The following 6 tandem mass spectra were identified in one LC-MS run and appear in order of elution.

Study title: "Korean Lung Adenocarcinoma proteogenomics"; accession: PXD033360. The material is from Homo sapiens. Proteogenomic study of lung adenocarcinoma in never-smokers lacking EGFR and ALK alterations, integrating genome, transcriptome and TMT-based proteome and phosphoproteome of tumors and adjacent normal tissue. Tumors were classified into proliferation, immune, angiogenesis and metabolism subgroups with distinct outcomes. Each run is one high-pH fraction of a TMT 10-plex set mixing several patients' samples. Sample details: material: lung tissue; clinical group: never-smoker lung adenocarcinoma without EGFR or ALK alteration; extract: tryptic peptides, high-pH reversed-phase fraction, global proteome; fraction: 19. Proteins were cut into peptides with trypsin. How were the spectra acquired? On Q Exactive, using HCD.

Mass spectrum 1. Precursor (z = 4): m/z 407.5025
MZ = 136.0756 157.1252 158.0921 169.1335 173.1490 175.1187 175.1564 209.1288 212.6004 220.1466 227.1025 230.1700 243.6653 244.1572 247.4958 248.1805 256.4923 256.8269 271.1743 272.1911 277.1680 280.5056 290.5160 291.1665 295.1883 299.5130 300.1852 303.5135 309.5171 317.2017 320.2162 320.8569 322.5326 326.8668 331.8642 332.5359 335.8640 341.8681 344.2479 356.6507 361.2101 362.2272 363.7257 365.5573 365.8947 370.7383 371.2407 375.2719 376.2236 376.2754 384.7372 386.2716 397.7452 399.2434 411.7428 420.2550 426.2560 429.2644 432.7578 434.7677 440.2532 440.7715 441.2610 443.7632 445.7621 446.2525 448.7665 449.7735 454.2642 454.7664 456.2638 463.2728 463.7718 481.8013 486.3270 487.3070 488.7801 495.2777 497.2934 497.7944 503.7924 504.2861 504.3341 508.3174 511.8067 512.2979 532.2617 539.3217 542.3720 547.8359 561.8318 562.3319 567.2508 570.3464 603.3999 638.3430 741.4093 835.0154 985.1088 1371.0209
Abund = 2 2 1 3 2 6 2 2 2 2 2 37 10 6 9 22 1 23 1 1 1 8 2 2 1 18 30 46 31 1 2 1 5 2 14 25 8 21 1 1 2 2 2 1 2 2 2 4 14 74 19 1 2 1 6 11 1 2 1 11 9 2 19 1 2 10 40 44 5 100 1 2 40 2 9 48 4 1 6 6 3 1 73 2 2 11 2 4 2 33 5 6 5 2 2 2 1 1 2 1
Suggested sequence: [+229.1629]-RRPEASPVQK[+229.1629] selected as M+1 (confidence 0.99)
Bond coverage: 9 of 9
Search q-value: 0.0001
Ions assigned: [(227.1025, "internal PE"), (230.1700, "tag ion"), (244.1572, "y2-17^2+"), (256.8269, "b4^3+"), (280.5056, "b5^3+"), (309.5171, "b6^3+"), (320.2162, "b3^2+"), (341.8681, "b7^3+"), (376.2236, "b4-17^2+"), (376.2754, "y1"), (384.7372, "b4^2+"), (386.2716, "b1"), (411.7428, "b5-17^2+"), (420.2550, "b5^2+"), (454.7664, "b6-18^2+"), (463.7718, "b6^2+"), (486.3270, "y2-18"), (487.3070, "y2-17"), (504.3341, "y2"), (512.2979, "b7^2+"), (542.3720, "b2"), (561.8318, "b8^2+"), (562.3319, "b8^2+ 13C"), (603.3999, "y3")]

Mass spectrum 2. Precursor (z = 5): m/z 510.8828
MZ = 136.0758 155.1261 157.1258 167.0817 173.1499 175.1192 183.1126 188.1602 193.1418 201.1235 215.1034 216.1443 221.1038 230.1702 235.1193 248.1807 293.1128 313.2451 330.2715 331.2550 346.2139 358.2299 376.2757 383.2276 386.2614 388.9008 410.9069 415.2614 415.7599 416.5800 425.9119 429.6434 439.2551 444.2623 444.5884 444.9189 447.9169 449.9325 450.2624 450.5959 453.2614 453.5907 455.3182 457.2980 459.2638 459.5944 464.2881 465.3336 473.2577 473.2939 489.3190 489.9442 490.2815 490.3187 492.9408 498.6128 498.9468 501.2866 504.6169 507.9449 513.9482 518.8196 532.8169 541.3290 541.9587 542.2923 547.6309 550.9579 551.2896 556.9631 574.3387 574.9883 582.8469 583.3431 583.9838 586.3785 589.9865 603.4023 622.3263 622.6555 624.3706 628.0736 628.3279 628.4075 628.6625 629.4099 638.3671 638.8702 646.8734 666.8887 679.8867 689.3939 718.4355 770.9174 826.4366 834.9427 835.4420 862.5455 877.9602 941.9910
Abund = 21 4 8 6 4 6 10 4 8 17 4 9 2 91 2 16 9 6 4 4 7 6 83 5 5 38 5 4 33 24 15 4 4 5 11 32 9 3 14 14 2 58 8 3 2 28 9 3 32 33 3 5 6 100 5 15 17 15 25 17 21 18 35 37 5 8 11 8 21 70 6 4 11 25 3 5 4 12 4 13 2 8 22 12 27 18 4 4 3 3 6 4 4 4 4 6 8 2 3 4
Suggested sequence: [+229.1629]-AGDK[+229.1629]PHM[+15.9949]QTYEVDLNK[+229.1629] selected as M+1 (confidence 0.90)
Bond coverage: 9 of 15
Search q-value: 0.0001
Ions assigned: [(136.0758, "imm(Y)"), (230.1702, "tag ion"), (358.2299, "b2"), (376.2757, "y1"), (415.7599, "b4^2+"), (464.2881, "b5^2+"), (473.2577, "b3"), (473.2939, "y2-17"), (490.3187, "y2"), (532.8169, "b6^2+"), (586.3785, "y3-17"), (603.4023, "y3"), (718.4355, "y4")]

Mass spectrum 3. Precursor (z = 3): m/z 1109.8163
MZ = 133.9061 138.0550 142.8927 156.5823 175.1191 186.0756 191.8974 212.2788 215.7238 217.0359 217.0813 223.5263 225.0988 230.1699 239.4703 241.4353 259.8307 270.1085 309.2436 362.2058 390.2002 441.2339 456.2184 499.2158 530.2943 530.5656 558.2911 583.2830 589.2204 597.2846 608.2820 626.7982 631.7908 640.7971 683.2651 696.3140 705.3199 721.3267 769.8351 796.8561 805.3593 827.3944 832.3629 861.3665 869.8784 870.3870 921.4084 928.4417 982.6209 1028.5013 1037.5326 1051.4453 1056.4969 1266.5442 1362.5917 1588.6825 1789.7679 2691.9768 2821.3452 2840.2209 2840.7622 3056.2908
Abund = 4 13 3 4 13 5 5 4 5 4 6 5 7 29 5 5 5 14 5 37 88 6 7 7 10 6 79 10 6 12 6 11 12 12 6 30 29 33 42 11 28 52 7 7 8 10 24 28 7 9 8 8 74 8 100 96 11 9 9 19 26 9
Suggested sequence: [+229.1629]-C[+57.0215]PAPGDTQHSEEAEPEPSQEAESGSWER selected as M+1 (confidence 0.99)
Bond coverage: 16 of 27
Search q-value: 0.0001
Ions assigned: [(175.1191, "y1"), (217.0813, "internal DT"), (225.0988, "internal HS"), (230.1699, "tag ion"), (270.1085, "internal PGD"), (362.2058, "a1"), (390.2002, "b1"), (499.2158, "internal PGDTQ"), (530.2943, "a3"), (558.2911, "b3"), (597.2846, "b9^2+"), (631.7908, "b10-18^2+"), (640.7971, "b10^2+"), (696.3140, "b11-18^2+"), (705.3199, "b11^2+"), (721.3267, "y6"), (769.8351, "b12^2+"), (796.8561, "b13-17^2+"), (805.3593, "b13^2+"), (827.3944, "b6"), (832.3629, "y7-18"), (861.3665, "b14-17^2+"), (869.8784, "b14^2+"), (870.3870, "b14^2+ 13C"), (921.4084, "y8"), (928.4417, "b7"), (1028.5013, "a8"), (1056.4969, "b8"), (1362.5917, "y12"), (1588.6825, "y14"), (2840.2209, "y26")]

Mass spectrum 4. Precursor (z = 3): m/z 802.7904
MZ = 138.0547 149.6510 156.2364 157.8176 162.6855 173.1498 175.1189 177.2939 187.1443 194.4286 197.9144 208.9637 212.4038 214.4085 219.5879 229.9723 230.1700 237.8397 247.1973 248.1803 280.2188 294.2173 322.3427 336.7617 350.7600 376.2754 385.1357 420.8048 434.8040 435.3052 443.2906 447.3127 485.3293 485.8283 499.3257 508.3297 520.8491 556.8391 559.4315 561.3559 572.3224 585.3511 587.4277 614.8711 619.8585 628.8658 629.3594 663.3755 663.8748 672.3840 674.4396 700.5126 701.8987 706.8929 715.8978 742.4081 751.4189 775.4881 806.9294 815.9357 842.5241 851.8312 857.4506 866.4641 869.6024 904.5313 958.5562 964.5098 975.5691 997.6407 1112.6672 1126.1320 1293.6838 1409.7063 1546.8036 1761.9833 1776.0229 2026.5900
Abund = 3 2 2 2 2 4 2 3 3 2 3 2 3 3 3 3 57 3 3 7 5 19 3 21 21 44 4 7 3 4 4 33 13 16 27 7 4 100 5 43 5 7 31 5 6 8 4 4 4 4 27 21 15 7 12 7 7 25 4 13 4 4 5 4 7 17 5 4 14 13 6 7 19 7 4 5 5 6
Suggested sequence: [+229.1629]-K[+229.1629]LPAEN[+0.9840]GSSSAETLNAK[+229.1629] selected as M+1 (confidence 0.90)
Bond coverage: 15 of 16
Ions assigned: [(230.1700, "tag ion"), (294.2173, "b1^2+"), (350.7600, "b2^2+"), (376.2754, "y1"), (434.8040, "b4^2+"), (435.3052, "b4^2+ 13C"), (447.3127, "y2"), (499.3257, "b5^2+"), (556.8391, "b6^2+"), (559.4315, "a1"), (561.3559, "y3"), (585.3511, "b7^2+"), (587.4277, "b1"), (619.8585, "b8-18^2+"), (628.8658, "b8^2+"), (663.3755, "b9-18^2+"), (663.8748, "b9-17^2+"), (672.3840, "b9^2+"), (674.4396, "y4"), (700.5126, "b2"), (706.8929, "b10-18^2+"), (715.8978, "b10^2+"), (742.4081, "b11-18^2+"), (751.4189, "b11^2+"), (775.4881, "y5"), (806.9294, "b12-18^2+"), (815.9357, "b12^2+"), (857.4506, "b13-18^2+"), (866.4641, "b13^2+"), (904.5313, "y6"), (975.5691, "y7"), (997.6407, "b5"), (1112.6672, "b6"), (1293.6838, "y11")]

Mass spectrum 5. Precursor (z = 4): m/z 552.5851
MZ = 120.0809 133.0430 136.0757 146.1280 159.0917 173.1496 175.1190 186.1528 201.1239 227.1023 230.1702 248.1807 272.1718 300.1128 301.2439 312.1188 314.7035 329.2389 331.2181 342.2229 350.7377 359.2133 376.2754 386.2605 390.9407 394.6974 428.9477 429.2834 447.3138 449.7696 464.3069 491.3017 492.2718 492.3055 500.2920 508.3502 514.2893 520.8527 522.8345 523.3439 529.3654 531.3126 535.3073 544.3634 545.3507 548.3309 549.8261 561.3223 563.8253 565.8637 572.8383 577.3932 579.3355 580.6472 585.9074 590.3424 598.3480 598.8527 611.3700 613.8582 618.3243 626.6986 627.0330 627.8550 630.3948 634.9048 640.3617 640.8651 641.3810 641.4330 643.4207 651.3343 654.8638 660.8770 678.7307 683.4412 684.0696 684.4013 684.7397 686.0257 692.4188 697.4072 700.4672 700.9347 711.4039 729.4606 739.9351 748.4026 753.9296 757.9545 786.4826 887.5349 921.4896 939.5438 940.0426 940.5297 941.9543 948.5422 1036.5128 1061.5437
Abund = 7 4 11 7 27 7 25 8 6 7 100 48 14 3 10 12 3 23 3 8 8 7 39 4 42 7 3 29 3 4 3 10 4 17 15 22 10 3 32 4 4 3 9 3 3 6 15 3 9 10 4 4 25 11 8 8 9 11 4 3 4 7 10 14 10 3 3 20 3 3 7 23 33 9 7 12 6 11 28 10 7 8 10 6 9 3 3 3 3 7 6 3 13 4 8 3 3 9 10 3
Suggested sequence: [+229.1629]-VYSLNDDLK[+229.1629]PAK[+229.1629]R selected as M+1 (confidence 0.99)
Bond coverage: 10 of 12
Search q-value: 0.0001
Ions assigned: [(136.0757, "imm(Y)"), (175.1190, "y1"), (230.1702, "tag ion"), (301.2439, "a1"), (329.2389, "b1"), (342.2229, "y4-17^2+"), (350.7377, "y4^2+"), (390.9407, "y6^3+"), (429.2834, "y7^3+"), (464.3069, "a2"), (492.3055, "b2"), (520.8527, "y5-17^2+"), (529.3654, "y5^2+"), (561.3223, "b3-18"), (577.3932, "y6-17^2+"), (579.3355, "b3"), (585.9074, "y6^2+"), (626.6986, "y12^3+"), (627.0330, "y12^3+ 13C"), (634.9048, "y7-17^2+"), (643.4207, "y7^2+"), (683.4412, "y4-17"), (692.4188, "b4"), (700.4672, "y4"), (700.9347, "y8^2+"), (753.9296, "b9^2+"), (757.9545, "y9^2+"), (921.4896, "b6"), (939.5438, "y12^2+"), (940.0426, "y12^2+ 13C"), (1036.5128, "b7")]

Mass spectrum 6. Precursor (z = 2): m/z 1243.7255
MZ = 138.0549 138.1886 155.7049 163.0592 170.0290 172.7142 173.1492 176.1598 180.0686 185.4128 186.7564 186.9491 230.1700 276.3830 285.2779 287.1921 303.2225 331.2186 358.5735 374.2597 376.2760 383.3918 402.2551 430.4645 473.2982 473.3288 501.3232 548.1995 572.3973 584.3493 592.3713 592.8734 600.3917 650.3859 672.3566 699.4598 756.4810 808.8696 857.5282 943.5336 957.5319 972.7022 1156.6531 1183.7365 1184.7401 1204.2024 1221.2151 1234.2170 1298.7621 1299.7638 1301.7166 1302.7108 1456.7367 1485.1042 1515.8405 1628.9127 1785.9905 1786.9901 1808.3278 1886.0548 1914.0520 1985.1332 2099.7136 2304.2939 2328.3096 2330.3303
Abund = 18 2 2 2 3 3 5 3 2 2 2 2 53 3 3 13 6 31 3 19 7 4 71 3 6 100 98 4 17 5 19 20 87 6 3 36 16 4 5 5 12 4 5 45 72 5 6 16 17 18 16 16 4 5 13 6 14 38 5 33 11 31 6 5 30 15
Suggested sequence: [+229.1629]-TAVVVGTITDDVRVQ[+0.9840]EVPK[+229.1629] selected as M+1 (confidence 0.90)
Bond coverage: 13 of 18
Ions assigned: [(230.1700, "tag ion"), (303.2225, "a1"), (331.2186, "b1"), (374.2597, "a2"), (376.2760, "y1"), (402.2551, "b2"), (473.3288, "y2"), (501.3232, "b3"), (572.3973, "y3"), (600.3917, "b4"), (650.3859, "y9^2+"), (699.4598, "b5"), (756.4810, "b6"), (857.5282, "b7"), (943.5336, "y15^2+"), (957.5319, "b16^2+"), (1184.7401, "y8"), (1234.2170, "precursor-18^2+"), (1299.7638, "y9"), (1301.7166, "b11"), (1302.7108, "b11 13C"), (1515.8405, "y11"), (1628.9127, "y12"), (1786.9901, "y14"), (1886.0548, "y15"), (1914.0520, "b16"), (1985.1332, "y16")]